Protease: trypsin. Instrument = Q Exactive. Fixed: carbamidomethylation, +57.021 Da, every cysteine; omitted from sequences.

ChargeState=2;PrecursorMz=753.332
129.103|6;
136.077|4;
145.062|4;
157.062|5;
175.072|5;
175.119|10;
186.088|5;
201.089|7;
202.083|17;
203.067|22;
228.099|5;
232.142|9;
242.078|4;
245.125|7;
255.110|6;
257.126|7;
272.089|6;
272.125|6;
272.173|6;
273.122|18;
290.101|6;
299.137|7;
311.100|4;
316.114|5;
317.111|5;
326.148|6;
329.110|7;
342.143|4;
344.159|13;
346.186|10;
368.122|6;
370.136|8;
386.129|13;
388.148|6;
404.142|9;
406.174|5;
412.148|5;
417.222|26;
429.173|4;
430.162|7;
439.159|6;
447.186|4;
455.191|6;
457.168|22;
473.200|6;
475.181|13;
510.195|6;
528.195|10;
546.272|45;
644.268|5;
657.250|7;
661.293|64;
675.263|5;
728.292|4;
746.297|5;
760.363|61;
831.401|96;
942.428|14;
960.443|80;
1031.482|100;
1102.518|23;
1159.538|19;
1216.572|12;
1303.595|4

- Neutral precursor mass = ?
  It is 1504.649 Da, since (m/z − 1.00728) × 2 gives that value.

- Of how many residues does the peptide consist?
  A total of 16 residues.

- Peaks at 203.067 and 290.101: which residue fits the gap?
  The distance between the peaks is 87.034, which fits the residue mass of serine (S), 87.032.

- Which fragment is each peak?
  {"175.119": "y1 +R", "232.142": "y2 +G", "346.186": "y3 +N", "417.222": "y4 +A", "546.272": "y5 +E", "661.293": "y6 +D", "760.363": "y7 +V", "831.401": "y8 +A", "960.443": "y9 +E", "1031.482": "y10 +A", "1102.518": "y11 +A", "1159.538": "y12 +G", "1216.572": "y13 +G", "1303.595": "y14 +S", "203.067": "b2 +SD", "290.101": "b3 +S", "404.142": "b5 +GG", "475.181": "b6 +A", "675.263": "b8 +AE", "746.297": "b9 +A", "644.268": "y6-NH3", "942.428": "y9-H2O", "272.089": "b3-H2O", "329.110": "b4-H2O", "386.129": "b5-H2O", "457.168": "b6-H2O", "657.250": "b8-H2O", "728.292": "b9-H2O", "175.072": "a2", "447.186": "a6", "145.062": "internal SG", "186.088": "internal AN", "201.089": "internal AE", "202.083": "internal SGG", "257.126": "internal GGAA", "272.125": "internal AAE", "273.122": "internal SGGA", "316.114": "internal DEA", "317.111": "internal DSGG", "430.162": "internal DEAN"}

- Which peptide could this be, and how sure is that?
  SDSGGAAEAVDEANGR 0.99

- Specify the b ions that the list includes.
  b2, b3, b5, b6, b8 and b9.

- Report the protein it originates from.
  MAP3K-like protein kinase (C7A10.410, O23190), residues 636 to 651; the same sequence is also encoded elsewhere (other genes: 4).